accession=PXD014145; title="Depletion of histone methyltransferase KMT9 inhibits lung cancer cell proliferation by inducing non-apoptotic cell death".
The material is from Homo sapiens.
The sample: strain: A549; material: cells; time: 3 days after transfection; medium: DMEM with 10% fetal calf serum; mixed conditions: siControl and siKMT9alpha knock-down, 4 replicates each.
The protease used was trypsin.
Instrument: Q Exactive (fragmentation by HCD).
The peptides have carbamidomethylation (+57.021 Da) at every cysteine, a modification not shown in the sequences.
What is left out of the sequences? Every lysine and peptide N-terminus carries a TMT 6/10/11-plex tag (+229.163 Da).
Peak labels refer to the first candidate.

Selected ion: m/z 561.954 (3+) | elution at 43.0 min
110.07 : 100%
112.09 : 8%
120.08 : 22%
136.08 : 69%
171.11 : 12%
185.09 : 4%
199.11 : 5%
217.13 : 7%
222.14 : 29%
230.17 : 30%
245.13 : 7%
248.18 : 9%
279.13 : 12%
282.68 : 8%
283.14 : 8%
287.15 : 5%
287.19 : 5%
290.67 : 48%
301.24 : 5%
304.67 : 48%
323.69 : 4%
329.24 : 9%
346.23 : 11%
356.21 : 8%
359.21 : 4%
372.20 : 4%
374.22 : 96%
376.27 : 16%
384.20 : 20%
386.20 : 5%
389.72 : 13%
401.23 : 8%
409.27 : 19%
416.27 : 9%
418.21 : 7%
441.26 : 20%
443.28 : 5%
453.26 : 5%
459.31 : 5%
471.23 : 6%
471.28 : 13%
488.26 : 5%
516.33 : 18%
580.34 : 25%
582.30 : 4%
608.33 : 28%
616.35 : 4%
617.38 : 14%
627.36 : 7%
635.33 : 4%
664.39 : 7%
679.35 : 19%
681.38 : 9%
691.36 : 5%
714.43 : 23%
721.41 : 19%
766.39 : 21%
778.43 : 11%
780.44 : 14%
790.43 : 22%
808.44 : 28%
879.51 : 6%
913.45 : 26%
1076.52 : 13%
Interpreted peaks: 110.07 [immonium H]; 112.09 [immonium R-17]; 120.08 [immonium F]; 136.08 [immonium Y]; 185.09 [int SP]; 217.13 [int PF-28]; 230.17 [whole tag]; 245.13 [int PF]; 279.13 [y2]; 283.14 [y4-17^2+]; 287.19 [b1]; 304.67 [b4^2+]; 346.23 [a2]; 356.21 [b2-18]; 374.22 [b2]; 386.20 [b5^2+]; 401.23 [int PFR]; 418.21 [y3-17]; 443.28 [a3]; 453.26 [b3-18]; 471.28 [b3]; 488.26 [int SPFR]; 580.34 [a4]; 582.30 [y4]; 608.33 [b4]; 679.35 [y5]; 766.39 [y6]; 913.45 [y7]; 1076.52 [y8]
Proposed peptide: GSPHYFSPFRPY
Confidence in the match: 0.99
Molecular formula: C79[13C]4H111N18[15N]O19
Theoretical neutral mass: 1682.8408 Da
Cleavages seen: 9 of 11
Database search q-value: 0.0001
Protein: Serine/arginine-rich splicing factor 9 (SRSF9, Q13242)
Organism: Homo sapiens
Observed mass: 1682.840 Da
Stretches of unproven order: F9-R10, P11-Y12
Probably mixed in: VSFTGSVPTGM(+15.99)K, 3+, precursor 562.32. Ions: 376.27 [y1]; 416.27 [b2]; 664.39 [b4]; 681.38 [y4]; 721.41 [b5]; 778.43 [y5]; 808.44 [b6]